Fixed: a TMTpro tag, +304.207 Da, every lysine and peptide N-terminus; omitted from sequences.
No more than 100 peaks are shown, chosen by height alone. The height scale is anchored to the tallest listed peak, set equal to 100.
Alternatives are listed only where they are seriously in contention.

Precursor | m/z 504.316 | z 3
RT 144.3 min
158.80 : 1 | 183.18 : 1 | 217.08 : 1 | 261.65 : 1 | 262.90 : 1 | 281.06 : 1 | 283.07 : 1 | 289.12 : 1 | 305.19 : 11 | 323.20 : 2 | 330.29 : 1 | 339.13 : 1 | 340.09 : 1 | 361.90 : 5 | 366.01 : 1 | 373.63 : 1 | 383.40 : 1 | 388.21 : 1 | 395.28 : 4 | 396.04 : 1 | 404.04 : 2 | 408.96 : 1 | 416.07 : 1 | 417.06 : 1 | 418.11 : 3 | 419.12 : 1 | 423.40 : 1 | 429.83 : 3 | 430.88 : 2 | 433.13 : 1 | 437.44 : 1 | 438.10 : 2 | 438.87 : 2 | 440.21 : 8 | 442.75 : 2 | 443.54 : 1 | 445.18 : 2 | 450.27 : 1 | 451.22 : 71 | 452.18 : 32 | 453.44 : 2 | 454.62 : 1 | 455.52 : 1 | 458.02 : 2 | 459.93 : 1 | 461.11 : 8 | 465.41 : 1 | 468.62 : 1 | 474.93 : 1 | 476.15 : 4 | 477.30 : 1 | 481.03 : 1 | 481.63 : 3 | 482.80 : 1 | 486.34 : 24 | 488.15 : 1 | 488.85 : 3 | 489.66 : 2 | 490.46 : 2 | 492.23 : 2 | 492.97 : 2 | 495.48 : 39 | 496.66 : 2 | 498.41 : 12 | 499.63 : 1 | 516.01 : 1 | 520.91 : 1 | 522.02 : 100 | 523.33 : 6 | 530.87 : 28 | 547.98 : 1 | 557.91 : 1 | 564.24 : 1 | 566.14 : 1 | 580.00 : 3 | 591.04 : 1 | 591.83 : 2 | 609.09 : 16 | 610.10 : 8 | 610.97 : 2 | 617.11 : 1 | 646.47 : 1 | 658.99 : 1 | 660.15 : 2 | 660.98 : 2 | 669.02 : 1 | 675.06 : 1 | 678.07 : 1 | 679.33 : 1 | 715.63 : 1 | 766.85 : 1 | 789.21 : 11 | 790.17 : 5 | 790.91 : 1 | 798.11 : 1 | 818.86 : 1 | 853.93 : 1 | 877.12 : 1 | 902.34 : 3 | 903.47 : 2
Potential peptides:
  IIEELSAK (99%)
Molecular formula: C56[13C]14H121N11[15N]4O20
Matched intensity: 69%
Precursor neutral mass: 1509.926 Da
Fragment assignments:
mz,ion
522.02,y2
451.22,y1
495.48,b6^2
530.87,b7^2
486.34,b6-H2O^2
609.09,y3
498.41,prec-H2O^3
305.19,y3^2
789.21,b4
610.10,y3 M+1
361.90,y4^2
790.17,b4 M+1
395.28,b4^2
481.63,y6-H2O^2
902.34,b5
418.11,b1
660.15,b3
903.47,b5 M+1

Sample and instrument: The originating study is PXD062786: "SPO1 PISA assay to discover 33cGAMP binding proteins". Sampled organism(s): Bacillus phage SPO1. Experimental condition: material: phage-infected cell lysate; extract: soluble protein after heat treatment (PISA); multiplexed conditions: buffer control, 3′3′-cGAMP 200 µM, 3′3′-cGG 200 µM; heat gradient 48–58 °C. The proteins were cleaved with trypsin. The fragmentation method was CID, and the measurements were made on Orbitrap Eclipse. Expect fragment mass errors of up to 0.5 m/z.